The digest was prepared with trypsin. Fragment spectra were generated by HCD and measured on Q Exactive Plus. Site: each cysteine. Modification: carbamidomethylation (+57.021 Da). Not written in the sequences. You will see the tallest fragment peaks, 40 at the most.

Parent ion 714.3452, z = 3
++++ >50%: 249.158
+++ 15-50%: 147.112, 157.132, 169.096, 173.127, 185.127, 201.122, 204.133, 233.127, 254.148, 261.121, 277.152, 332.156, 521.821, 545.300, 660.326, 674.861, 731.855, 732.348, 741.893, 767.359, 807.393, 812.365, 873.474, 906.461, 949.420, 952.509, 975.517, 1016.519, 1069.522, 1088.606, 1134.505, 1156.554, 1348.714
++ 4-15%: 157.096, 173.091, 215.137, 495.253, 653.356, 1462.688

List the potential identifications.
#1 YIAPYAGSAIGQHWMYQGK (prob. 99%)

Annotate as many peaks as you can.
| m/z | ion |
|---|---|
| 147.112 | y1 |
| 204.133 | y2 |
| 249.158 | a2 |
| 277.152 | b2 |
| 332.156 | internal APY |
| 495.253 | y4 |
| 767.359 | y14++ |
| 812.365 | y6 |
| 949.420 | y7 |
| 1134.505 | y9 |
| 1462.688 | y13 |

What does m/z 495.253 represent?
The ion y4 gives the peak at m/z 495.253; it corresponds to the last 4 residues (YQGK), charge 1+.

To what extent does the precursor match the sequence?
Calc. m/z 714.3473, error -2.9 ppm.

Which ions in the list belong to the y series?
y1, y2, y4, y6, y7, y9, y13 and y14.

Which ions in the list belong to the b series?
b2.